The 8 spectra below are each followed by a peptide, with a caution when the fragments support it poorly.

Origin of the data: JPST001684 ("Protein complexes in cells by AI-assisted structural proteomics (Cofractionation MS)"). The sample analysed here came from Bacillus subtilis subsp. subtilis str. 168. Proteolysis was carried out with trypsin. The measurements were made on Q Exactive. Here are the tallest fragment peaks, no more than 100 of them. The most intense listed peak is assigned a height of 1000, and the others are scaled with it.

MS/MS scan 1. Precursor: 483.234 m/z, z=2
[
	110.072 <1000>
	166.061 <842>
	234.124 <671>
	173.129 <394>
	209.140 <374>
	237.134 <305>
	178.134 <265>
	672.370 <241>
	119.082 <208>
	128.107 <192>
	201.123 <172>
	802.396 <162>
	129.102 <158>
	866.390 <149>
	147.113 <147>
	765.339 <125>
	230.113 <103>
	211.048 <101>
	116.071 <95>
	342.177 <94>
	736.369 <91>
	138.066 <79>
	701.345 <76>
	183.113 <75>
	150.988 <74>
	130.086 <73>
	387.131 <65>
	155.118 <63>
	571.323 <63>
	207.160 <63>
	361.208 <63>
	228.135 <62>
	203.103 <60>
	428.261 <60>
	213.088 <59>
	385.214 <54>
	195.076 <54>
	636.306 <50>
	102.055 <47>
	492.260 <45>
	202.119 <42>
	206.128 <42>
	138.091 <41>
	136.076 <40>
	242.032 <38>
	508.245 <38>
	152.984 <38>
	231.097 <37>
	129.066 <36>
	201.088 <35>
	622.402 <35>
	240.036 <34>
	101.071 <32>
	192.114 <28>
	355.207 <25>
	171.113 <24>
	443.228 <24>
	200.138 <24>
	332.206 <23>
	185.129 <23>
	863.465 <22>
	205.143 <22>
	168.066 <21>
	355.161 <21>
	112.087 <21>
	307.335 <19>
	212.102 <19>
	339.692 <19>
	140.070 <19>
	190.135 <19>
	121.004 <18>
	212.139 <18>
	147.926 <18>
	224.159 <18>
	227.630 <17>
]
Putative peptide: VTEQM(+15.99)AE(+14.02)K, probability 75%
Fragment ions:
173.129 → a2
201.123 → b2
802.396 → y7-CH4SO
129.102 → y1-H2O
866.390 → y7
147.113 → y1
765.339 → y6
701.345 → y6-CH4SO
183.113 → b2-H2O
130.086 → y1-NH3
361.208 → y3
636.306 → y5
102.055 → Imm-E
508.245 → y4
101.071 → Imm-Q

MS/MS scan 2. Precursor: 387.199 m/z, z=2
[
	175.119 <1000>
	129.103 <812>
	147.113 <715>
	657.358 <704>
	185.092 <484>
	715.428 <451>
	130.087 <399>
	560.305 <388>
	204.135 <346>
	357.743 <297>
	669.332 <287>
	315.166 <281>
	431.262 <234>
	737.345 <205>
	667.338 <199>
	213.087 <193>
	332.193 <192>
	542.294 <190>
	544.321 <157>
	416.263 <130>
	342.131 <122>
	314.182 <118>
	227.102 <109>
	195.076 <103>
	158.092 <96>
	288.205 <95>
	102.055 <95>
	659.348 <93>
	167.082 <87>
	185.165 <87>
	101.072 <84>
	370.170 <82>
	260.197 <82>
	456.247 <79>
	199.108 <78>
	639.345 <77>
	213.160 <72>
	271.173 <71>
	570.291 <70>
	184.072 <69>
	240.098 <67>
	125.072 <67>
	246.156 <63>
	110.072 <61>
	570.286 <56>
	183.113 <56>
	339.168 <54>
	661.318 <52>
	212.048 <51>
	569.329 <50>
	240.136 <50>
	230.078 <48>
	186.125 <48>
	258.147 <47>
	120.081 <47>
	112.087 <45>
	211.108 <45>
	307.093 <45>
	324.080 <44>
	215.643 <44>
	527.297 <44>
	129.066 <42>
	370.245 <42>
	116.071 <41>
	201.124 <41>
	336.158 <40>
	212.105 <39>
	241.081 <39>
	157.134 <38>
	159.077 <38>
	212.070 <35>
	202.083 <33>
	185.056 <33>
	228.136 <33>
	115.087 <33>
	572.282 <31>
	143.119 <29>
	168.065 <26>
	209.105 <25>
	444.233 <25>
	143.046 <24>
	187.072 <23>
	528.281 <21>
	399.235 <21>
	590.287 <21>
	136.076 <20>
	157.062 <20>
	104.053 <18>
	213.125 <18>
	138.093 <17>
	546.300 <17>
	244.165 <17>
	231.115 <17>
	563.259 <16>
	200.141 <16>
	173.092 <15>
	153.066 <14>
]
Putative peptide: DPEVQGK picked at isotope +1, probability 99%
Elemental formula: C32H53N9O13; Taxon: Bacillus subtilis; Order not fixed by the main ion series: none
Fragment ions:
129.103 → y1-H2O
147.113 → y1
657.358 → y6
185.092 → a2
130.087 → y1-NH3
560.305 → y5
204.135 → y2
315.166 → y3-NH3
431.262 → y4
213.087 → b2
332.193 → y3
542.294 → y5-H2O
342.131 → b3
314.182 → y3-H2O
195.076 → b2-H2O
102.055 → Imm-E
101.072 → Imm-Q
639.345 → y6-H2O
186.125 → y2-H2O

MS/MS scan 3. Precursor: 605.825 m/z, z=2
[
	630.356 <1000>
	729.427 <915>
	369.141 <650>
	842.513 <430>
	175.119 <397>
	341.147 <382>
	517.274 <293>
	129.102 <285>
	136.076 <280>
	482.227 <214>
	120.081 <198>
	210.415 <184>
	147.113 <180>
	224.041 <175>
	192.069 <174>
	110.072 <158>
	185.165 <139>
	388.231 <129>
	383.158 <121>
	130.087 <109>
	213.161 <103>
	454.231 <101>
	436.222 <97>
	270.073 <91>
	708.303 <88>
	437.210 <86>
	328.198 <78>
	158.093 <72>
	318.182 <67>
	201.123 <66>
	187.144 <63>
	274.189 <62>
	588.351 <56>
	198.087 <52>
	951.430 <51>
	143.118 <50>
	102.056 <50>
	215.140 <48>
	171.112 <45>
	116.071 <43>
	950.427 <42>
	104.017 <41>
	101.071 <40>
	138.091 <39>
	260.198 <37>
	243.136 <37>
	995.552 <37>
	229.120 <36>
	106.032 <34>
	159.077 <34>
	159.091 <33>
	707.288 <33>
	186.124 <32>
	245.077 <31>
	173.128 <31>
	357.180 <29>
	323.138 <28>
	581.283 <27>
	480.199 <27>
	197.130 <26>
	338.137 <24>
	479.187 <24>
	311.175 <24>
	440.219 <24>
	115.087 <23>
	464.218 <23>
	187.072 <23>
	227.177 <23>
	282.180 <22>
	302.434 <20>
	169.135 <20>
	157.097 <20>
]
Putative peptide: D(-18.01)GDVLVLENVR, probability 45%; alternatively DGD(-18.01)VLVLENVR, probability 45%
The fragments leave the site open.
Taxon: Bacillus subtilis
Fragment ions under the best match:
630.356 → y5
729.427 → y6
369.141 → b4
842.513 → y7
175.119 → y1
341.147 → a4
517.274 → y4
482.227 → b5
185.165 → int. VL-CO
388.231 → y3
213.161 → int. VL
454.231 → a5
270.073 → b3
158.093 → y1-NH3
274.189 → y2
102.056 → Imm-E
215.140 → int. LE-CO
243.136 → int. LE
357.180 → int. LEN
464.218 → b5-H2O

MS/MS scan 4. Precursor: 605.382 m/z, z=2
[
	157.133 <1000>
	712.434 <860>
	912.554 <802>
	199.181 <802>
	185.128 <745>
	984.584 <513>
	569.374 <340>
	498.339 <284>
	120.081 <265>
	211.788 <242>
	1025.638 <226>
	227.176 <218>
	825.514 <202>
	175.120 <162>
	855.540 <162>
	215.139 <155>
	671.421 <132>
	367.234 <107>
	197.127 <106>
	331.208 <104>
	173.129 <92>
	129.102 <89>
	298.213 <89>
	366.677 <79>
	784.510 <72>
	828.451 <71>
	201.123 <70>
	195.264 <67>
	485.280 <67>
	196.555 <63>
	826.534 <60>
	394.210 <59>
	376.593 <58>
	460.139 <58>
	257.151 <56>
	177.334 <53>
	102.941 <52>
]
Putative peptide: AILSLE(+14.02)APVLR(+14.02), probability 90%
Elemental formula: C56H100N14O15; Taxon: Bacillus subtilis; Order not fixed by the main ion series: A1-I2, L5-E6, P8-R11
Fragment ions:
157.133 → a2
912.554 → y8
199.181 → int. IL-CO
185.128 → b2
569.374 → y5
498.339 → y4
1025.638 → y9
227.176 → int. IL
825.514 → y7
367.234 → b4-H2O
197.127 → int. PV
173.129 → int. LS-CO
298.213 → b3
201.123 → int. LS
257.151 → int. LE(+14.02)

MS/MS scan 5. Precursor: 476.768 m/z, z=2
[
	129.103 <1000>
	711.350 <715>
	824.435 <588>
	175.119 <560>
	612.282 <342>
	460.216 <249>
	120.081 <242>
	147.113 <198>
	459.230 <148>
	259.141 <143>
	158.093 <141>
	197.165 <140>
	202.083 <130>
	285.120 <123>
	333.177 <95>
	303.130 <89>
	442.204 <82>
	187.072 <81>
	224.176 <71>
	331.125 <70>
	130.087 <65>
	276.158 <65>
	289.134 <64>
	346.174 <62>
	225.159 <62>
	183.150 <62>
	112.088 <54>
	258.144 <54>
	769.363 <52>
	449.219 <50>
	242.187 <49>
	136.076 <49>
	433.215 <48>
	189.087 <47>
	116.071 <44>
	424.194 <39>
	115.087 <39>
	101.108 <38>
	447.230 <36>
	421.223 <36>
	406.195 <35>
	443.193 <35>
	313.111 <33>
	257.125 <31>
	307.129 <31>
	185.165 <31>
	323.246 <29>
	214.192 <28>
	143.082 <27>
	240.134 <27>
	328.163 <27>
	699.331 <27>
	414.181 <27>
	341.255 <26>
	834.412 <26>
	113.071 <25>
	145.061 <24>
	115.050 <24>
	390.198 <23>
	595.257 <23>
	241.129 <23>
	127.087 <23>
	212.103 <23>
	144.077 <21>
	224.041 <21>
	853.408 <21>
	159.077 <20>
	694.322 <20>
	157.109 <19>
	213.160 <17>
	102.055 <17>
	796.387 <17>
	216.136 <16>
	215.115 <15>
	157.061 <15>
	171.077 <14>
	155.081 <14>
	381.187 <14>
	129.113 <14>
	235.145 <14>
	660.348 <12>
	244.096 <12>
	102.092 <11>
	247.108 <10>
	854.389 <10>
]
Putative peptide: KLVYE(+14.02)MR, probability 90%
Elemental formula: C43H73N11O11S; Taxon: Bacillus subtilis; Order not fixed by the main ion series: E5-M6
Fragment ions:
711.350 → y5
824.435 → y6
175.119 → y1
612.282 → y4
158.093 → y1-NH3
224.176 → b2-H2O
289.134 → y2-NH3
225.159 → b2-NH3
112.088 → Imm-R-NH3
449.219 → y3
242.187 → b2
136.076 → Imm-Y
101.108 → a1
406.195 → int. VYE(+14.02)
323.246 → b3-H2O
214.192 → a2
341.255 → b3
595.257 → y4-NH3
694.322 → y5-NH3
157.109 → y1-H2O
129.113 → Imm-R

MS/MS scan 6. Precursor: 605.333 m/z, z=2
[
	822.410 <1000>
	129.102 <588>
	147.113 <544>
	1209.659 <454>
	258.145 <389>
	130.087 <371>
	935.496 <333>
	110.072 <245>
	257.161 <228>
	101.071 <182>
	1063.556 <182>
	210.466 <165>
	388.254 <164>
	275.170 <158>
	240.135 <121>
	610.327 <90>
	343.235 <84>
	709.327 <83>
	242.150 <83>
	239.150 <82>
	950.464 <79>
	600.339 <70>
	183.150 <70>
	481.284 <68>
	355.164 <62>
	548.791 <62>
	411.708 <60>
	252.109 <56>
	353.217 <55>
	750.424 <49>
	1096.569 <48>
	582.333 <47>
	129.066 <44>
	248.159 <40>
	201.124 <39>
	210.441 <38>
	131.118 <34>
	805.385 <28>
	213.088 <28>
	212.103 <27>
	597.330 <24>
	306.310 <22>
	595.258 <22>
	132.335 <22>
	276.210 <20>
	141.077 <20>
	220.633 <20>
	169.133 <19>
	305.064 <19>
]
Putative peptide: LPNREPDIQK, probability 99%
Elemental formula: C52H88N16O17; Taxon: Bacillus subtilis; Specificity: one end was not made by the enzyme; Order not fixed by the main ion series: P2-R4, P6-D7
Fragment ions:
822.410 → b7
129.102 → y1-H2O
147.113 → y1
1209.659 → precursor
258.145 → y2-NH3
130.087 → y1-NH3
935.496 → b8
257.161 → y2-H2O
101.071 → Imm-Q
1063.556 → b9
388.254 → y3
275.170 → y2
610.327 → b5
709.327 → int. PNREPD
242.150 → int. IQ
600.339 → y5
183.150 → a2
481.284 → b4
548.791 → y9++
411.708 → b7++
1096.569 → y9
582.333 → y5-H2O
805.385 → b7-NH3
213.088 → int. PD
212.103 → int. PN

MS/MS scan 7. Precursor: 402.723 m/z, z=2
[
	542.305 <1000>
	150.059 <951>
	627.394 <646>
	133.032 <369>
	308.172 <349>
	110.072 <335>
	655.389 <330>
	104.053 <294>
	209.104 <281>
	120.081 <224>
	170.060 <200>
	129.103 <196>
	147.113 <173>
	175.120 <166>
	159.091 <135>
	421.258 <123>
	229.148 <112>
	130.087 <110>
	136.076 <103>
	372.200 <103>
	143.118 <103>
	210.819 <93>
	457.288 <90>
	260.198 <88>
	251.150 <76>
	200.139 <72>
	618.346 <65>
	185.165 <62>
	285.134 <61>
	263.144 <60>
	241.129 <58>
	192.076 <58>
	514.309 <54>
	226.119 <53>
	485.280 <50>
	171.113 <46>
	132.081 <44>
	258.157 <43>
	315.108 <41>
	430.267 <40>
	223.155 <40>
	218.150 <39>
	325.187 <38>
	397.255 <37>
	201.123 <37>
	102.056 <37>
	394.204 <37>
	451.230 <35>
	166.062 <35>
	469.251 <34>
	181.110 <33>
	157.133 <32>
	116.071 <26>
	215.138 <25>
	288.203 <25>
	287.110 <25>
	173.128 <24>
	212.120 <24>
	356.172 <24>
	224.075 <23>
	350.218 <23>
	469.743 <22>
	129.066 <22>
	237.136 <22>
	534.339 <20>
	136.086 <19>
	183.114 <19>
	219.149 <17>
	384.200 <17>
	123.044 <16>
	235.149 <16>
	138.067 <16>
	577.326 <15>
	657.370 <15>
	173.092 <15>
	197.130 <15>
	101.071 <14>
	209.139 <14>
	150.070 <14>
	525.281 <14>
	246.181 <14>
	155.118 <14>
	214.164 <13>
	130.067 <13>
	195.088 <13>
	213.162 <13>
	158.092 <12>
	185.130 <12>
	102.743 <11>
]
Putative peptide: TRNIGIM, probability 90%
Elemental formula: C33H61N11O10S; Taxon: Bacillus subtilis; Specificity: one end was not made by the enzyme; Order not fixed by the main ion series: T1-R2
Fragment ions:
542.305 → b5
150.059 → y1
627.394 → a6
655.389 → b6
104.053 → Imm-M
372.200 → b3
457.288 → a4
263.144 → y2
241.129 → b2-NH3
514.309 → a5
485.280 → b4
258.157 → b2
525.281 → b5-NH3

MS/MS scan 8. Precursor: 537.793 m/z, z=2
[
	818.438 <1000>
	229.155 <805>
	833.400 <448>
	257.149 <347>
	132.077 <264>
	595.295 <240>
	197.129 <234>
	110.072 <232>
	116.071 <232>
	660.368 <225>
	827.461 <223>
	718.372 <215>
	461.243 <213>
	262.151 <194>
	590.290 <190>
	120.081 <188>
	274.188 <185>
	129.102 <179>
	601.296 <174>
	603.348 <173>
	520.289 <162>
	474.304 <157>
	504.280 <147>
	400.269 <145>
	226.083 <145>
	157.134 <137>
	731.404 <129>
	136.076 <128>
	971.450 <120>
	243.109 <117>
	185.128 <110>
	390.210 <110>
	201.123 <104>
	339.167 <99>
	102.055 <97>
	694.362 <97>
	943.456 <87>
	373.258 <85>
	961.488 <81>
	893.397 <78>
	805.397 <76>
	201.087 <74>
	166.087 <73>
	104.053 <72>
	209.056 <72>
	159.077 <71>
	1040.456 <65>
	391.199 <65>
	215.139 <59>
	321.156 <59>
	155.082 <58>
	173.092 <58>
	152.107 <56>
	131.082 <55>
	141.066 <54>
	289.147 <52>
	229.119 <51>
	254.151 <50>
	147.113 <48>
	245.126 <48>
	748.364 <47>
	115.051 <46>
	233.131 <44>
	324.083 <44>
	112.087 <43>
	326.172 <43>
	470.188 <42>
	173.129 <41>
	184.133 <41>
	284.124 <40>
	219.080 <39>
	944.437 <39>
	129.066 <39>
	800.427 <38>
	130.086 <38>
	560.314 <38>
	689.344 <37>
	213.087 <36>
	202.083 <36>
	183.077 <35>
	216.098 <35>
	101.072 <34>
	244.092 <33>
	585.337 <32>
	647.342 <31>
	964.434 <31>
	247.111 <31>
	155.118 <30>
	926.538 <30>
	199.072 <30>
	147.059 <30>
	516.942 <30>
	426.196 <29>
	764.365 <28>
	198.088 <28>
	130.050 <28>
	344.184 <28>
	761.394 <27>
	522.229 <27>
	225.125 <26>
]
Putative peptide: LE(+14.02)SAGVIESR, probability 90%
Elemental formula: C45H79N13O17; Taxon: Bacillus subtilis; Order not fixed by the main ion series: S9-R10
Fragment ions:
818.438 → y8
229.155 → a2
257.149 → b2
660.368 → y6
262.151 → y2
603.348 → y5
504.280 → y4
731.404 → y7
102.055 → Imm-E
961.488 → y9
391.199 → y3
245.126 → y2-NH3
112.087 → Imm-R-NH3
326.172 → b3-H2O
800.427 → y8-H2O
216.098 → int. SAG
585.337 → y5-H2O
198.088 → int. SAG-H2O
344.184 → b3